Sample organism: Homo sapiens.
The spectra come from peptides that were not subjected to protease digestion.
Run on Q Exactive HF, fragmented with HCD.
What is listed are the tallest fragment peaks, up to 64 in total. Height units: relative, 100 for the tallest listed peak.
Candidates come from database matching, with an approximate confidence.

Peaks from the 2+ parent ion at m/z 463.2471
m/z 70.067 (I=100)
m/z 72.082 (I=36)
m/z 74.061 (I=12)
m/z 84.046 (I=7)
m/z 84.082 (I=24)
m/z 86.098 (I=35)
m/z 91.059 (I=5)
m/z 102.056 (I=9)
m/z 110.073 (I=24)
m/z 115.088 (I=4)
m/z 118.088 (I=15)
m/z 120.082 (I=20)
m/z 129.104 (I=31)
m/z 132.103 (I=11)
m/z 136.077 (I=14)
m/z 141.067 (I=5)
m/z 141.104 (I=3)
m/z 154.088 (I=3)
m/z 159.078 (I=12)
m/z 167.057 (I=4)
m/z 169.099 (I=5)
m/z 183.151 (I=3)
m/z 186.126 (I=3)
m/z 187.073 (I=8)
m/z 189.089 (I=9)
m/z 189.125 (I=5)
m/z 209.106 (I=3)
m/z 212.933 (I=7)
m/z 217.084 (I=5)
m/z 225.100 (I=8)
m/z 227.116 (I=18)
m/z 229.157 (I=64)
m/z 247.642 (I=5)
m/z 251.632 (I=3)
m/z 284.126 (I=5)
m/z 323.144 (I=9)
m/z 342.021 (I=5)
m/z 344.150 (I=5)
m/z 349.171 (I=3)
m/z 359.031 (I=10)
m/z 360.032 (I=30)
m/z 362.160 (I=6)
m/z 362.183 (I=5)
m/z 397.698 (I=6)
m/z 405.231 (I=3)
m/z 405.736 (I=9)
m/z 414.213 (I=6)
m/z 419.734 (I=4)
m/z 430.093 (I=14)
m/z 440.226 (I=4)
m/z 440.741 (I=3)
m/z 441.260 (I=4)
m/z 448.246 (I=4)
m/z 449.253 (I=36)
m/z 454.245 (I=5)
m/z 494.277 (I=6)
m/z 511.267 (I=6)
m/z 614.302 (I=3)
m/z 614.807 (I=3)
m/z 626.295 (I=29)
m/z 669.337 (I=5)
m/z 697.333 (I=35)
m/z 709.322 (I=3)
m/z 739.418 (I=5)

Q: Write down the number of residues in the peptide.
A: Residues: 9.

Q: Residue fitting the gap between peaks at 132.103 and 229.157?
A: The observed gap, 97.054, agrees with the residue mass of proline (P), 97.053.

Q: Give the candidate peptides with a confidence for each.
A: REPGADAPL
Confidence: 0.99

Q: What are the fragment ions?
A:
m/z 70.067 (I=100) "immonium P"
m/z 72.082 (I=36) "?"
m/z 74.061 (I=12) "?"
m/z 84.046 (I=7) "immonium E-18"
m/z 84.082 (I=24) "?"
m/z 86.098 (I=35) "immonium L/I"
m/z 91.059 (I=5) "?"
m/z 102.056 (I=9) "immonium E"
m/z 110.073 (I=24) "?"
m/z 115.088 (I=4) "?"
m/z 118.088 (I=15) "?"
m/z 120.082 (I=20) "?"
m/z 129.104 (I=31) "?"
m/z 132.103 (I=11) "y1"
m/z 136.077 (I=14) "?"
m/z 141.067 (I=5) "?"
m/z 141.104 (I=3) "?"
m/z 154.088 (I=3) "?"
m/z 159.078 (I=12) "?"
m/z 167.057 (I=4) "?"
m/z 169.099 (I=5) "?"
m/z 183.151 (I=3) "?"
m/z 186.126 (I=3) "?"
m/z 187.073 (I=8) "?"
m/z 189.089 (I=9) "?"
m/z 189.125 (I=5) "?"
m/z 209.106 (I=3) "?"
m/z 212.933 (I=7) "?"
m/z 217.084 (I=5) "?"
m/z 225.100 (I=8) "?"
m/z 227.116 (I=18) "?"
m/z 229.157 (I=64) "y2"
m/z 247.642 (I=5) "?"
m/z 251.632 (I=3) "?"
m/z 284.126 (I=5) "int EPG"
m/z 323.144 (I=9) "?"
m/z 342.021 (I=5) "?"
m/z 344.150 (I=5) "?"
m/z 349.171 (I=3) "b7^2"
m/z 359.031 (I=10) "?"
m/z 360.032 (I=30) "?"
m/z 362.160 (I=6) "?"
m/z 362.183 (I=5) "?"
m/z 397.698 (I=6) "b8^2"
m/z 405.231 (I=3) "?"
m/z 405.736 (I=9) "?"
m/z 414.213 (I=6) "?"
m/z 419.734 (I=4) "?"
m/z 430.093 (I=14) "?"
m/z 440.226 (I=4) "b4"
m/z 440.741 (I=3) "?"
m/z 441.260 (I=4) "?"
m/z 448.246 (I=4) "?"
m/z 449.253 (I=36) "?"
m/z 454.245 (I=5) "p-18^2"
m/z 494.277 (I=6) "?"
m/z 511.267 (I=6) "b5"
m/z 614.302 (I=3) "?"
m/z 614.807 (I=3) "?"
m/z 626.295 (I=29) "b6"
m/z 669.337 (I=5) "a7"
m/z 697.333 (I=35) "b7"
m/z 709.322 (I=3) "?"
m/z 739.418 (I=5) "?"

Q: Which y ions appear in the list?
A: y1 and y2.

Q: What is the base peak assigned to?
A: The ion immonium P gives the peak at m/z 70.067; it corresponds to the immonium ion of proline.

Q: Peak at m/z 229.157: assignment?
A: m/z: 229.157 | Ion: y2 | Description: the last 2 residues (PL), charge 1+

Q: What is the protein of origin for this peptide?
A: Rho guanine nucleotide exchange factor 1 (ARHGEF1, Q92888), residues 336 to 344.